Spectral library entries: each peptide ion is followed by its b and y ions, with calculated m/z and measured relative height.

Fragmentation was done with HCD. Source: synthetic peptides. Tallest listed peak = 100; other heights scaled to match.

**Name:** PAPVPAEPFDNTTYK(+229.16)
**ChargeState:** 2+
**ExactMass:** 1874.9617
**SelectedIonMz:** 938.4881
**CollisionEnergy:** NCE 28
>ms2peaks
169.097 [32] = b2+
266.150 [37] = b3+
365.218 [66] = b4+
376.276 [19] = y1+
462.271 [3] = b5+
533.308 [5] = b6+
539.339 [8] = y2+
607.816 [20] = y8++
640.387 [10] = y3+
662.351 [19] = b7+
672.338 [3] = y9++
741.434 [7] = y4+
756.383 [100] = y11++
805.917 [3] = y12++
854.443 [40] = y13++
855.477 [31] = y5+
889.962 [9] = y14++
970.504 [7] = y6+
1117.573 [3] = y7+
1214.625 [46] = y8+
1343.668 [4] = y9+
1511.758 [33] = y11+
//